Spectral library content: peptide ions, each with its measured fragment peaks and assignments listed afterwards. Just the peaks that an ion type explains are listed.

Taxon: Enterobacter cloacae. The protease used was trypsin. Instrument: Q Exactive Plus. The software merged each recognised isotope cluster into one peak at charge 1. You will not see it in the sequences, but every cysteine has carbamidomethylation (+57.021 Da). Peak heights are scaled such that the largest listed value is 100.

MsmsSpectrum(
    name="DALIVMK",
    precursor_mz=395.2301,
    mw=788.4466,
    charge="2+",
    peaks=[
    (72.082, 14, "Imm-V"),
    (84.082, 8, "Imm-K-NH3"),
    (86.097, 100, "Imm-L/I"),
    (88.040, 9, "a1"),
    (104.054, 3, "Imm-M"),
    (129.103, 13, "y1-H2O"),
    (130.087, 7, "y1-NH3"),
    (147.113, 20, "y1"),
    (157.134, 3, "int(AL-CO)"),
    (159.077, 48, "a2"),
    (169.062, 2, "b2-H2O"),
    (185.129, 1, "int(AL)"),
    (185.165, 3, "int(IV-CO)"),
    (187.072, 22, "b2"),
    (199.181, 7, "int(LI-CO)"),
    (203.122, 2, "int(VM-CO)"),
    (213.161, 5, "int(IV)"),
    (227.176, 10, "int(LI)"),
    (231.117, 2, "int(VM)"),
    (260.144, 3, "y2-H2O"),
    (278.154, 26, "y2"),
    (300.156, 5, "b3"),
    (326.245, 7, "int(LIV)"),
    (377.224, 21, "y3"),
    (490.307, 22, "y4"),
    (603.392, 18, "y5")
]
)
ID confidence: confident

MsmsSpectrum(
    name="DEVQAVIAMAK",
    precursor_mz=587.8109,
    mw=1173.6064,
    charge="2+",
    peaks=[
    (84.045, 8, "Imm-E-H2O"),
    (84.081, 4, "Imm-K-NH3"),
    (86.097, 27, "Imm-L/I"),
    (88.040, 5, "a1"),
    (101.072, 9, "Imm-Q"),
    (102.056, 4, "Imm-E"),
    (129.103, 8, "y1-H2O"),
    (130.087, 3, "y1-NH3"),
    (143.119, 2, "int(AV-CO)"),
    (147.113, 8, "y1"),
    (171.114, 2, "int(AV)"),
    (200.103, 4, "int(QA)"),
    (200.140, 3, "y2-H2O"),
    (201.124, 3, "y2-NH3"),
    (217.082, 45, "a2"),
    (218.150, 13, "y2"),
    (228.135, 14, "int(VQ)"),
    (245.077, 100, "b2"),
    (284.197, 8, "int(AVI)"),
    (299.172, 9, "int(VQA)"),
    (326.134, 2, "b3-H2O"),
    (344.146, 12, "b3"),
    (349.191, 15, "y3"),
    (355.235, 10, "int(AVIA)"),
    (387.205, 3, "int(IAMA)"),
    (412.257, 2, "int(QAVI)"),
    (420.228, 28, "y4"),
    (472.205, 2, "b4"),
    (533.312, 24, "y5"),
    (543.241, 6, "b5"),
    (632.381, 24, "y6"),
    (703.419, 57, "y7"),
    (814.451, 27, "y8-NH3"),
    (831.478, 42, "y8"),
    (930.547, 14, "y9")
]
)
ID confidence: confident

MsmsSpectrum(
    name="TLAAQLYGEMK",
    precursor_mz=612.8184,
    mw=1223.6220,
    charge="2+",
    peaks=[
    (86.097, 87, "Imm-L/I"),
    (101.072, 19, "Imm-Q"),
    (102.056, 11, "Imm-E"),
    (104.053, 11, "Imm-M"),
    (129.103, 39, "y1-H2O"),
    (130.087, 8, "y1-NH3"),
    (136.076, 20, "Imm-Y"),
    (147.113, 15, "y1"),
    (187.145, 100, "a2"),
    (197.129, 13, "b2-H2O"),
    (215.140, 38, "b2"),
    (271.141, 6, "int(AAQ)"),
    (278.153, 8, "y2"),
    (286.177, 13, "b3"),
    (384.223, 5, "int(LAAQ)"),
    (464.218, 10, "y4"),
    (627.280, 20, "y5"),
    (740.366, 16, "y6"),
    (851.404, 11, "y7-NH3"),
    (868.422, 10, "y7"),
    (939.462, 22, "y8"),
    (1010.500, 51, "y9")
]
)
ID confidence: confident

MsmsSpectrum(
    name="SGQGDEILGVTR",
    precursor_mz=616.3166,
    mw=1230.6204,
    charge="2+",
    peaks=[
    (145.061, 13, "b2"),
    (175.119, 16, "y1"),
    (273.120, 12, "b3"),
    (276.167, 18, "y2"),
    (432.258, 51, "y4"),
    (545.342, 55, "y5"),
    (658.427, 35, "y6"),
    (787.471, 32, "y7"),
    (902.496, 24, "y8"),
    (959.519, 100, "y9"),
    (1069.567, 27, "y10-H2O")
]
)
ID confidence: confident